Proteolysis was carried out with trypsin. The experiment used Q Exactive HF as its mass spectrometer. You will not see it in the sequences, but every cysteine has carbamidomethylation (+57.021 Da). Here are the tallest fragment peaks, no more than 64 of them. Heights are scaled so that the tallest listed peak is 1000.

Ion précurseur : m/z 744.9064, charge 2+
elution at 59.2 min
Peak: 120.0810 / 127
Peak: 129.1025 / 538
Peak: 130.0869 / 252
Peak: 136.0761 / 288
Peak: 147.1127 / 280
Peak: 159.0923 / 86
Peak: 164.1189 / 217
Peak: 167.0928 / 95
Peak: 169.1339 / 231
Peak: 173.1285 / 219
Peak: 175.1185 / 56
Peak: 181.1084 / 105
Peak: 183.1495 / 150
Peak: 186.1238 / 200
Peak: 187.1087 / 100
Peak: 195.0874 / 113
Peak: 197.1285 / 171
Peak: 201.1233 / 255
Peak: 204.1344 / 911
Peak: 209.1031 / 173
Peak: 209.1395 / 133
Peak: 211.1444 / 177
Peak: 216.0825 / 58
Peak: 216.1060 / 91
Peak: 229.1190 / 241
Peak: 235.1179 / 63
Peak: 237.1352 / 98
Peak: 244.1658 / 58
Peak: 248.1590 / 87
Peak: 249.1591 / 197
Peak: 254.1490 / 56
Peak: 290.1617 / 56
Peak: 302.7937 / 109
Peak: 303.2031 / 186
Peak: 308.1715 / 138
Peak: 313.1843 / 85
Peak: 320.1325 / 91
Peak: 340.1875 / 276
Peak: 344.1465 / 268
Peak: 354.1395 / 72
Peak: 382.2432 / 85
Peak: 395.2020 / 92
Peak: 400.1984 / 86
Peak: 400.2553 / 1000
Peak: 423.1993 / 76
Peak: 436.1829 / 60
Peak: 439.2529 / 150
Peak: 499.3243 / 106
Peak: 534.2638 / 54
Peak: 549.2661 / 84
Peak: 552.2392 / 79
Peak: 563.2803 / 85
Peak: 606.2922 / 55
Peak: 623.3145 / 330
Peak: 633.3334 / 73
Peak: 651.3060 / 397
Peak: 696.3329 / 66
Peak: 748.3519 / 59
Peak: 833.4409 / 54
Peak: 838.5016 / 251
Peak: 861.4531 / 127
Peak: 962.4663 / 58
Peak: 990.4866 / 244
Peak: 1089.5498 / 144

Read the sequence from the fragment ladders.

Precursor at m/z 744.9064 and 2+, hence neutral mass 1487.798 Da.

y ladder as read from the C-terminus, with water plus a proton (19.018) as the base:
y1 147.1127: +128.0949 = K
y2 204.1344: +57.0217 = G
y3 303.2031: +99.0687 = V
y4 400.2553: +97.0522 = P
y5 499.3243: +99.0690 = V
y 838.5016: +339.1773 = a stretch that the mass alone does not identify
MH+ exceeds the last y ion by 650.30, corresponding to a stretch that the mass alone does not identify

b ions in order from the N-terminus, measured from a proton (1.007):
b2 229.1190: +228.1117 = a gap, perhaps D + L/I, or E + V, or M + P
b3 344.1465: +115.0275 = D
b 651.3060: +307.1595 = a stretch that the mass alone does not identify
b 748.3519: +97.0459 = P
b 861.4531: +113.1012 = L/I
b 990.4866: +129.0335 = E
b 1089.5498: +99.0632 = V

That gives [228.1117]D[307.1595]PLEVPVGK; these steps do not settle the rest. Leu and Ile weigh the same, so both are written L.

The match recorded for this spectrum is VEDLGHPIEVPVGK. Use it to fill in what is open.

Gap 228.1117 -> VE (228.111)
Gap 307.1595 -> LGH (307.164)
The peptide's calculated mass is 1487.798 Da.

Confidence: 0.99
Matched peaks: 147.1127 y1 +K, 204.1344 y2 +G, 303.2031 y3 +V, 400.2553 y4 +P, 499.3243 y5 +V, 838.5016 y8 +PIE, 229.1190 b2 +VE, 344.1465 b3 +D, 651.3060 b6 +LGH, 748.3519 b7 +P, 861.4531 b8 +I, 990.4866 b9 +E, 1089.5498 b10 +V, 129.1025 y1-H2O, 130.0869 y1-NH3, 186.1238 y2-H2O, 187.1087 y2-NH3, 382.2432 y4-H2O, 201.1233 a2, 623.3145 a6, 167.0928 int(GH-CO), 169.1339 int(VP-CO), 183.1495 int(PI-CO), 195.0874 int(GH), 197.1285 int(VP), 211.1444 int(PI), 235.1179 int(HP), 254.1490 int(PVG), 308.1715 int(LGH), 340.1875 int(PIE), 423.1993 int(DLGH), 439.2529 int(PIEV)